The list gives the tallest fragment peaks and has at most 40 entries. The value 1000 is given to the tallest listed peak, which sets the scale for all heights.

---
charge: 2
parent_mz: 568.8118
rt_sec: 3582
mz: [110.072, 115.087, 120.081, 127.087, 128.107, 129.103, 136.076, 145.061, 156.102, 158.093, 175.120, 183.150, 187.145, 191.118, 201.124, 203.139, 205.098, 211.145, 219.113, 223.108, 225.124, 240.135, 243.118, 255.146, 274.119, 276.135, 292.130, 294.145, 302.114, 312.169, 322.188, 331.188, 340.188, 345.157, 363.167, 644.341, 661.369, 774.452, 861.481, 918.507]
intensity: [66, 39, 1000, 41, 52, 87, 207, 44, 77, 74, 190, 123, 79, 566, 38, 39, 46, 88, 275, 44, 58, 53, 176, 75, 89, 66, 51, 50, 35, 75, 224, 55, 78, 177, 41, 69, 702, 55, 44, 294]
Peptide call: AFGSIPIEFR (very high, 99%)
Modified residues: none
Monoisotopic mass: 1135.6026 Da
Observed mass: 1135.609 Da
Specificity: one end was not made by the enzyme
Peaks accounted for: {"F immonium": 120.081, "GS internal": 145.061, "y(1)-NH3": 158.093, "y(1)": 175.120, "IP-CO internal": 183.150, "a(2)": 191.118, "SI internal": 201.124, "FG internal": 205.098, "IP internal": 211.145, "b(2)": 219.113, "FGS-H2O internal": 274.119, "b(3)": 276.135, "FGS internal": 292.130, "y(2)": 322.188, "y(5)++": 331.188, "PIE internal": 340.188, "b(4)-H2O": 345.157, "b(4)": 363.167, "y(5)-NH3": 644.341, "y(5)": 661.369, "y(6)": 774.452, "y(7)": 861.481, "y(8)": 918.507}

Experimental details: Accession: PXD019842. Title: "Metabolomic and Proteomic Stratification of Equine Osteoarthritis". The sample comes from Equus caballus. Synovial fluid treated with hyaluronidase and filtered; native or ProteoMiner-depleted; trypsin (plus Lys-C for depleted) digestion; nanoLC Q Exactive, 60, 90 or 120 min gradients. Recorded for this sample: material: synovial fluid; extract: ProteoMiner depleted. Protease used: trypsin. What were the spectra measured on? Q Exactive.